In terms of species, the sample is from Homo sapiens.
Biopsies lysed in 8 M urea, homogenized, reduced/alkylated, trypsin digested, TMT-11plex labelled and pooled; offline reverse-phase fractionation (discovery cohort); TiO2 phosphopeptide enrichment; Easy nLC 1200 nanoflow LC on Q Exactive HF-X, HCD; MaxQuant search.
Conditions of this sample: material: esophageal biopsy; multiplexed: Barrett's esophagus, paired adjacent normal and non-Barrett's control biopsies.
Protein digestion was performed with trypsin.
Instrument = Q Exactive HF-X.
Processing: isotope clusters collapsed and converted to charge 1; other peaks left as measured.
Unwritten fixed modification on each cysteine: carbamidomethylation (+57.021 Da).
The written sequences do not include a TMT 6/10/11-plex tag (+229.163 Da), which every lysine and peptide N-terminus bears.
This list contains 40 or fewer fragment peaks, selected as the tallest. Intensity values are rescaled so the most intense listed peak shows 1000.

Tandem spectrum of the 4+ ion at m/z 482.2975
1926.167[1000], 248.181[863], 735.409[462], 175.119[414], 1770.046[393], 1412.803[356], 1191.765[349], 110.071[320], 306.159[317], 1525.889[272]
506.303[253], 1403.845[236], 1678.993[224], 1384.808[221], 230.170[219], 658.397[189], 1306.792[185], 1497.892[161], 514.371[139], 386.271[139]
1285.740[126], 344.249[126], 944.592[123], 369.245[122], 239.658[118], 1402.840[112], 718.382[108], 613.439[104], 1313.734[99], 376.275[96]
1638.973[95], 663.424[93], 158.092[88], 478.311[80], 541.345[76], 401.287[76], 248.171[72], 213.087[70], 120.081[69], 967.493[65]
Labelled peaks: 158.09 y(1)-NH3, 175.12 y(1), 230.17 whole tag, 401.29 y(3), 514.37 y(4), 1384.81 a(11), 1412.80 b(11), 1497.89 a(12), 1525.89 b(12), 1638.97 b(13), 1926.17 p
Suggested sequence: LNERIIATSQGLLIR - strong, 90%
Mods: only the fixed ones; Formula: C82[13C]4H153N24[15N]O24; Bond coverage: 4 of 14; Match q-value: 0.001; Protein: Semaphorin-3C (SEMA3C, Q99985); Protein positions: 617-631; Protein's organism: Homo sapiens; Order not shown by the fragments: L1-G11